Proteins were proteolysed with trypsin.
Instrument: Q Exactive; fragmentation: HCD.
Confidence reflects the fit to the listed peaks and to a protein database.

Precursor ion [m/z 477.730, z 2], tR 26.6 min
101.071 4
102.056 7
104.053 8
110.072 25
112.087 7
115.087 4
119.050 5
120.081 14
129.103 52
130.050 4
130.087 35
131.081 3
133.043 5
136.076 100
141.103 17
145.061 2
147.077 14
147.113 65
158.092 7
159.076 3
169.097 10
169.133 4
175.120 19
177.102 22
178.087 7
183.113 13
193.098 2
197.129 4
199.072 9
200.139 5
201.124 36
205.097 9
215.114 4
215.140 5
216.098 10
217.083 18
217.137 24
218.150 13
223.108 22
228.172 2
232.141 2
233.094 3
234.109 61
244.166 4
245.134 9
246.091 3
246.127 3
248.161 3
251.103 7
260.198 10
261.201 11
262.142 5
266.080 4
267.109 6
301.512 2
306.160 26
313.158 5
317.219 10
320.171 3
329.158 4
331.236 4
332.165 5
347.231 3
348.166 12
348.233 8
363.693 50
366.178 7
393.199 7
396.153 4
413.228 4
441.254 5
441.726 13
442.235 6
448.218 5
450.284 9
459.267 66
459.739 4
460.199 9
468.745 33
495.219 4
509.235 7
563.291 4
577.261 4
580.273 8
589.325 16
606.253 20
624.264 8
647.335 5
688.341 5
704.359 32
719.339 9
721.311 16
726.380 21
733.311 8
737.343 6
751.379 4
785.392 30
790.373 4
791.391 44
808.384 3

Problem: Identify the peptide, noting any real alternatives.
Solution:
#1 YSGSNEGLK (99%)

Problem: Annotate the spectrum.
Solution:
mz,ion
136.076,Imm-Y
147.113,y1
129.103,y1-H2O
791.391,y8
130.087,y1-NH3
704.359,y7
223.108,a2
317.219,y3
260.198,y2
251.103,b2
102.056,Imm-E
647.335,y6
233.094,b2-H2O

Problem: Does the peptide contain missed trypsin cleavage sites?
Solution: No.

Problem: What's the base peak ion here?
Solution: m/z 136.076 is labelled Imm-Y, which refers to the immonium ion of tyrosine.

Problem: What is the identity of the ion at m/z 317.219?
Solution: The signal at m/z 317.219 is annotated y3: the last 3 residues (GLK), charge 1+.